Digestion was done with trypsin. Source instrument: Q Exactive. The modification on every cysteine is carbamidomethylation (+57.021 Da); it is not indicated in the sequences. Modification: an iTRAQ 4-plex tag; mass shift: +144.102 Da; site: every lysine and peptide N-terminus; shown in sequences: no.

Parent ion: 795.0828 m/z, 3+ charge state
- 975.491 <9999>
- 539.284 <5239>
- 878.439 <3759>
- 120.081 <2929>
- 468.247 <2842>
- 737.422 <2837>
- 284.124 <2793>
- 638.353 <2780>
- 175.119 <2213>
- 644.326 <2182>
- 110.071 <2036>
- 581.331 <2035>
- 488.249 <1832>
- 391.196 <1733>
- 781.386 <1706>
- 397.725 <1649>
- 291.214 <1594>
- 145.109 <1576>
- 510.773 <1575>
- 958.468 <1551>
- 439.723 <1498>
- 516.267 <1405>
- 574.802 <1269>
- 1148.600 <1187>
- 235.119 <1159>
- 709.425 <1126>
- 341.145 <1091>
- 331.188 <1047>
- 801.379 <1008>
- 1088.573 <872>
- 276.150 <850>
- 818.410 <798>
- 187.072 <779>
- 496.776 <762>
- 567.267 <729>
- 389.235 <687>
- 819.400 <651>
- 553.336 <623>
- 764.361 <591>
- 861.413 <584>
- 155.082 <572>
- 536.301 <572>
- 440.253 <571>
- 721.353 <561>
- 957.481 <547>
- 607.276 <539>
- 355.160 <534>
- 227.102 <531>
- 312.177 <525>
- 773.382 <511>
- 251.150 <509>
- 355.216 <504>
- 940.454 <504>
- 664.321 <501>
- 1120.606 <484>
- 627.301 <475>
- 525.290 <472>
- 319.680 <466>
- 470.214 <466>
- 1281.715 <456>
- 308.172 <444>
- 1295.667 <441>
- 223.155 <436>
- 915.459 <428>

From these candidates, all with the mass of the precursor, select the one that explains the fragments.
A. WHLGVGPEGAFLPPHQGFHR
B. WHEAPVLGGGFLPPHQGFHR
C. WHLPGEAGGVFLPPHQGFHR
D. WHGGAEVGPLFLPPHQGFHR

The answer is A, WHLGVGPEGAFLPPHQGFHR. How many b and y ions match? 23 for A, 16 for B, 17 for C and 16 for D.

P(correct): 0.99
Explained peaks: y(8) 975.491, b(9) 2+ 539.284, y(7) 878.439, Imm-F 120.081, b(2) 468.247, b(5) 737.422, internal-GPE 284.124, b(4) 638.353, y(1) 175.119, y(5) 644.326, Imm-H 110.071, b(3) 581.331, y(8) 2+ 488.249, y(6) 2+ 391.196, y(6) 781.386, b(6) 2+ 397.725, tag ion 145.109, b(8) 2+ 510.773, y(8)-NH3 958.468, y(7) 2+ 439.723, y(4) 516.267, b(10) 2+ 574.802, b(10) 1148.600, internal-PH 235.119, a(5) 709.425, internal-GPEG 341.145, b(1) 331.188, y(9) 1088.573, internal-EG 187.072, internal-PHQGF 567.267, a(3) 553.336, y(6)-NH3 764.361, y(7)-NH3 861.413, internal-GP 155.082, a(2) 440.253, internal-PEGA 355.160, internal-PE 227.102, y(2) 312.177, internal-HL 251.150, internal-PPHQGF 664.321, a(10) 1120.606, y(5)-NH3 627.301, b(4) 2+ 319.680, internal-HQGF 470.214, internal-HLG 308.172, b(11) 1295.667, internal-HL-CO 223.155